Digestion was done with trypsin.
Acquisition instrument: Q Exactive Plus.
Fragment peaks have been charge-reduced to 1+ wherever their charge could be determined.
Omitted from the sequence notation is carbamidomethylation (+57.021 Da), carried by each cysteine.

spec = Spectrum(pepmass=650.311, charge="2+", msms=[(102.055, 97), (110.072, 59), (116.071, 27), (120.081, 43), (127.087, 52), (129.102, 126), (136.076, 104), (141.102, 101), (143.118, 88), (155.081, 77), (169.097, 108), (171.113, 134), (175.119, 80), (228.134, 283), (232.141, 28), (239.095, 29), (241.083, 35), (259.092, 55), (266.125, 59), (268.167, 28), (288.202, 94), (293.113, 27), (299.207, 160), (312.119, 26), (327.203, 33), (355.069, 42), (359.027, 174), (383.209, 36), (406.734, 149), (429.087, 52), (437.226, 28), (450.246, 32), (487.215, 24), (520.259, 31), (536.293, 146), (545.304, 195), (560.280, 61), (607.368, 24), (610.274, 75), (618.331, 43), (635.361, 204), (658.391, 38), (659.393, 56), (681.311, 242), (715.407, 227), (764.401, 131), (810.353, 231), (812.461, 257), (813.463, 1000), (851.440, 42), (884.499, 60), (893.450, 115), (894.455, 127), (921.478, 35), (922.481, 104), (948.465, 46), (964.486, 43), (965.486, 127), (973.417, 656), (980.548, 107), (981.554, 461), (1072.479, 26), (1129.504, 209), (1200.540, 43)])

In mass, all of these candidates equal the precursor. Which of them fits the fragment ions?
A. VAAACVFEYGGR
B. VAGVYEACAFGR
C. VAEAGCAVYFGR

Option B, VAGVYEACAFGR. Tally of matched b and y ions: 5 for A, 14 for B and 5 for C.

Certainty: near certain, 99%
Annotation:
y1: 175.119
y2: 232.141
y4: 450.246
y5: 610.274
y6: 681.311
y7: 810.353
y8: 973.417
y8 2+: 487.215
y9: 1072.479
y10: 1129.504
y11: 1200.540
b2: 171.113
b3: 228.134
b4: 327.203
a2: 143.118
a4: 299.207
imm E: 102.055
imm F: 120.081
imm Y: 136.076